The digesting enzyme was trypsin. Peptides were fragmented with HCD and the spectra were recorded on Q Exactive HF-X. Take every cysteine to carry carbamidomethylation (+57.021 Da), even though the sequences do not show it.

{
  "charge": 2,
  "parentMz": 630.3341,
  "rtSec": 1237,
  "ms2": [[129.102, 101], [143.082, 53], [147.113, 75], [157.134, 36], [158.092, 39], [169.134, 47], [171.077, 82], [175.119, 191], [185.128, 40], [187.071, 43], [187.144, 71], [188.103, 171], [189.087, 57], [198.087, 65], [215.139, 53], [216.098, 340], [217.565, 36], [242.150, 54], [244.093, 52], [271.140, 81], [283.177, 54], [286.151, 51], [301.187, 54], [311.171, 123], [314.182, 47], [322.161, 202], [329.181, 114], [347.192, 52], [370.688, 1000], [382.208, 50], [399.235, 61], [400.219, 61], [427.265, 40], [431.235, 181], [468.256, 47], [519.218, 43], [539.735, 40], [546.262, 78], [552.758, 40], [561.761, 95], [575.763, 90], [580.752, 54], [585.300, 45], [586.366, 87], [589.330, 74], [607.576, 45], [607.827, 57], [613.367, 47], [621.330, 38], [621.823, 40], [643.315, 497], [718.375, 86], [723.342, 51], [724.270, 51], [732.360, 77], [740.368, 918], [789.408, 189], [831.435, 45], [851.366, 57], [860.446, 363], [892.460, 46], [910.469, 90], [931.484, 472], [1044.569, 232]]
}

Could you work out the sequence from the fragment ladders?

The precursor is at m/z 630.3341, its charge is 2+, and its neutral mass is 1258.654 Da.

y ladder, starting at 19.018 for water plus a proton, read from the C-terminus:
y1 147.113: +128.095 = K
y3 347.192: +200.079 = a gap that may be A + E (this step gives no order)
y? 589.330: +242.138 = a gap that may be E + L/I, or K + N (this step gives no order)
y? 718.375: +129.045 = E
y? 789.408: +71.033 = A
y? 860.446: +71.038 = A
y? 931.484: +71.038 = A
y? 1044.569: +113.085 = L/I
From: last y ion; to: whole peptide (MH+); difference: 215.09 = a gap that may be N + T, or Q + S (this step gives no order)

The b ladder begins at 1.007 (a proton) and is read from the N-terminus:
b2 216.098: +215.091 = a gap that may be N + T, or Q + S (this step gives no order)
b3 329.181: +113.083 = L/I
b4 400.219: +71.038 = A

Result: <gap 215.091>LAAAE<gap 242.138><gap 200.079>K, incomplete where a mass is shown. L stands for leucine or isoleucine, which have the same mass.

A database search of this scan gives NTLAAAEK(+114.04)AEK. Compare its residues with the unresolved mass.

NT accounts for the 215.091 gap (calc. 215.091).
K(+114.04) accounts for the 242.138 gap (calc. 242.138).
AE accounts for the 200.079 gap (calc. 200.080).
Calculated mass 1258.652 Da; observed 1258.654 Da.

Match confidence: 0.99
Peak assignments: y(1)-H2O at 129.102, y(1) at 147.113, a(2) at 188.103, b(2)-H2O at 198.087, b(2) at 216.098, a(3) at 301.187, b(3)-H2O at 311.171, b(3) at 329.181, y(3) at 347.192, b(4)-H2O at 382.208, b(4) at 400.219, y(4) at 589.330, p-H2O++ at 621.330, p-NH3++ at 621.823, y(5) at 718.375, y(6) at 789.408, y(7) at 860.446, y(8) at 931.484, y(9) at 1044.569